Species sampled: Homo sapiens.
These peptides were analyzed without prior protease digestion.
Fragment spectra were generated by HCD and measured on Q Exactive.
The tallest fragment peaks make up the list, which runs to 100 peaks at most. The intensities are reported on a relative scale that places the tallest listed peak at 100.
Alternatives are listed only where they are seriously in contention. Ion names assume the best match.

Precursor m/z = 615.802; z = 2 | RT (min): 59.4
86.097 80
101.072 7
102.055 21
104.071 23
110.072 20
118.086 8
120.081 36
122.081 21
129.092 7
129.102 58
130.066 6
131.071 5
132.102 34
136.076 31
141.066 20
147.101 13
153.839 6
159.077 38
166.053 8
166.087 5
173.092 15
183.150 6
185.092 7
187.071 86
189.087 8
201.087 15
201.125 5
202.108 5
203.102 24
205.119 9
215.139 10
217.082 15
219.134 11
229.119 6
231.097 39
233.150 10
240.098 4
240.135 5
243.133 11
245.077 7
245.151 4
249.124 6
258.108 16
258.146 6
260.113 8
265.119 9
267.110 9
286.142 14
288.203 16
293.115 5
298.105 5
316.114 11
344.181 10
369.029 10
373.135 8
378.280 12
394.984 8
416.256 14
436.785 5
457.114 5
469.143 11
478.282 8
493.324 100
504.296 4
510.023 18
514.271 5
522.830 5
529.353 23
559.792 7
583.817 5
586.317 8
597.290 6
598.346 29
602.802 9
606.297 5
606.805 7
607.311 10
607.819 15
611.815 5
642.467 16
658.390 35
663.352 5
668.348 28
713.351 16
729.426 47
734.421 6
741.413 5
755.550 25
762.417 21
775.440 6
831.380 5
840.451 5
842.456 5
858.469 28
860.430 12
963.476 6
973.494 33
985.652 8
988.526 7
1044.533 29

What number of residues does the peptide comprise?
11 residues.

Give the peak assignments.
86.10 [L/I immonium], 101.07 [Q immonium], 102.06 [E immonium], 132.10 [y(1)], 159.08 [a(2)], 187.07 [b(2)], 240.10 [b(3)-H2O], 258.11 [b(3)], 288.20 [y(2)], 298.11 [int EAD-H2O], 316.11 [int EAD], 373.14 [b(4)], 658.39 [y(5)], 729.43 [y(6)], 840.45 [y(7)-H2O], 858.47 [y(7)], 973.49 [y(8)], 1044.53 [y(9)]

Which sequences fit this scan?
GEADEAELQRL
Conf.: near certain

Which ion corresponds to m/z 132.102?
m/z 132.102 is y(1): the last residue (L), charge 1+.

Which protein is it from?
Mitochondrial import inner membrane translocase subunit Tim8 B (TIMM8B, Q9Y5J9), residues 5 to 15.